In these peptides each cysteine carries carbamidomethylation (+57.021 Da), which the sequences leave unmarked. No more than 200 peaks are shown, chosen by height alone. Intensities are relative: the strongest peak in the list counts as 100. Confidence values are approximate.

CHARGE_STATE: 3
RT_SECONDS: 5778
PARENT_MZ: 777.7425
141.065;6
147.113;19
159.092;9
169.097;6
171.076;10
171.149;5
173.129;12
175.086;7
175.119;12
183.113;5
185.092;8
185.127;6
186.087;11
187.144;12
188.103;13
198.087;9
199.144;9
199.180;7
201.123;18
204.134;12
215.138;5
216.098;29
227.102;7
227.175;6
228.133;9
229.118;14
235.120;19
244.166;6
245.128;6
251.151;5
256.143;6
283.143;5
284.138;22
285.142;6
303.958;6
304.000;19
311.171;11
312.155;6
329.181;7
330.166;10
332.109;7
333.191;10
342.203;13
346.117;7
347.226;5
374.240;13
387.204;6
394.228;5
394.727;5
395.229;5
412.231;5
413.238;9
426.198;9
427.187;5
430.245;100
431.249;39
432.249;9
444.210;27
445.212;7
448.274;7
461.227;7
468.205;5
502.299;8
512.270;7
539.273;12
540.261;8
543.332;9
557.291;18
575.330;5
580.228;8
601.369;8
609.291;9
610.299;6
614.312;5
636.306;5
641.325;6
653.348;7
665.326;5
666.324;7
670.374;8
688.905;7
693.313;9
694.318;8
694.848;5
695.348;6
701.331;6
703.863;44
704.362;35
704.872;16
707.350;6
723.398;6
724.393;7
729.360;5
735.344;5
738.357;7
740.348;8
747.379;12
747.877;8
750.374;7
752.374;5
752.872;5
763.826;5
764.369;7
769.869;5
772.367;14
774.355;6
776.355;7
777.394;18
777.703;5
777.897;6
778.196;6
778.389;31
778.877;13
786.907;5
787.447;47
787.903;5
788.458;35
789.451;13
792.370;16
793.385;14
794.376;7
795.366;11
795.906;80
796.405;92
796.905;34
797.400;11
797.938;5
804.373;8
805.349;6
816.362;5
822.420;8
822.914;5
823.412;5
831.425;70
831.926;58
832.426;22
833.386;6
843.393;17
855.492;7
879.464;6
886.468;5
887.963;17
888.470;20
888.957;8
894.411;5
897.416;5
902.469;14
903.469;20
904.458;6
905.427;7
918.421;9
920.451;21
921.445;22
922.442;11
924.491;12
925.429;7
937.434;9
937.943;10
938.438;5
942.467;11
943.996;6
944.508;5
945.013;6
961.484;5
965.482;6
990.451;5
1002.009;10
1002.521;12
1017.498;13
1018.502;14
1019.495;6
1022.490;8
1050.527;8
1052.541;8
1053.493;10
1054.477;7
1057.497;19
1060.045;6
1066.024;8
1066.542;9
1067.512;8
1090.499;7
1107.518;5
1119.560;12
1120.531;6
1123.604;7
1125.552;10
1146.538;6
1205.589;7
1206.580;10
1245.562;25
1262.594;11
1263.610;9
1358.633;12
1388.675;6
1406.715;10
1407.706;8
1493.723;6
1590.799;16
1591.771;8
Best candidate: NTLDLIAPSPADAQHWVQGLGK (0.99)
Mods: none; Theoretical neutral mass: 2330.2019 Da; Precursor error: +1.6 ppm; Share of listed intensity explained: 39%; Source protein: 1-phosphatidylinositol 4,5-bisphosphate phosphodiesterase delta-1 (PLCD1, P10895); Location: 106-127; Protein's organism: Bos taurus; Stretches of unproven order: N1-T2, P10-D12, A13-H15, G19-L20
Peak identities: y15²⁺ M+1 = 796.405, y15²⁺ = 795.906, y16²⁺ = 831.425, y16²⁺ M+1 = 831.926, y7 = 787.447, y13²⁺ = 703.863, y13²⁺ M+1 = 704.362, y15²⁺ M+2 = 796.905, b2 = 216.098, b4 = 444.210, y16²⁺ M+2 = 832.426, y17²⁺ M+1 = 888.470, y1 = 147.113, b5 = 557.291, y17²⁺ = 887.963, y15 = 1590.799, a2 = 188.103, y4 = 374.240, int. LDL = 342.203, y14²⁺ = 747.379, y2 = 204.134, y15²⁺ M+3 = 797.400, b3-H2O = 311.171, y19²⁺ = 1002.009, y13 = 1406.715, int. TLD = 330.166, int. GLG = 228.133, W immonium = 159.092, b2-H2O = 198.087, b4-H2O = 426.198, int. DLIA = 413.238, y6 = 601.369, y14²⁺ M+1 = 747.877, y5 = 502.299, b5-NH3 = 540.261, b6 = 670.374, y16-H2O²⁺ = 822.420, y10 = 1123.604, b3 = 329.181, b4 M+1 = 445.212, b15-NH3²⁺ = 764.369, b7-NH3 = 724.393, b6-NH3 = 653.348, b7-H2O = 723.398, y13-NH3²⁺ = 695.348, b3-NH3 = 312.155, y7²⁺ = 394.228, int. PSPAD = 468.205, y16-H2O²⁺ M+2 = 823.412, y15-H2O²⁺ = 786.907, b4-NH3 = 427.187, y16-H2O²⁺ M+1 = 822.914

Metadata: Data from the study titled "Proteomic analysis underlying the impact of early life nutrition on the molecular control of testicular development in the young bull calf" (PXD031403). Source species: Bos taurus. Experimental condition: material: testes parenchyma. Cleavage enzyme: trypsin. Measured on Q Exactive (HCD).